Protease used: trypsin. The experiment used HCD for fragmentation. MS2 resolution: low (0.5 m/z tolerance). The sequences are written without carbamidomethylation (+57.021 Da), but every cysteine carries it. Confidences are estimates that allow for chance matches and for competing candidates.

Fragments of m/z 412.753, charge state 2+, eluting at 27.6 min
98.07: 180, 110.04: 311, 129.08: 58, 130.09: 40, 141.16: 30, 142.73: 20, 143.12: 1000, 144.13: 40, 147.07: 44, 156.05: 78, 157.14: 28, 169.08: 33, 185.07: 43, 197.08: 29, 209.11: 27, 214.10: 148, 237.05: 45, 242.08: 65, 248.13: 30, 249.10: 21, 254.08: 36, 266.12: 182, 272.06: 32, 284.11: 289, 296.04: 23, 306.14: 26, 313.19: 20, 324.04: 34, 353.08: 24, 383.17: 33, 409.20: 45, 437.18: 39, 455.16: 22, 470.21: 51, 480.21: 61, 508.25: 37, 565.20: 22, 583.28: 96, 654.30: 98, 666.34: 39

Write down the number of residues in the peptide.
A total of 7 residues.

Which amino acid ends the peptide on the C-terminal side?
Lysine, written K.

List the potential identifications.
KLLDAHK
Estimated confidence: 95%

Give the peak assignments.
110.04	Imm-H
129.08	y(1)-H2O+
147.07	y(1)+
214.10	a(2)+
242.08	b(2)+
266.12	y(2)-H2O+
284.11	y(2)+
565.20	y(5)-H2O+
583.28	y(5)+

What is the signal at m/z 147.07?
m/z 147.07 is y(1)+: the last residue (K), charge 1+.

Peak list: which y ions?
y1, y2 and y5.

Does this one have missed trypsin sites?
It contains 1, located after K1.

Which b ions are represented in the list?
b2.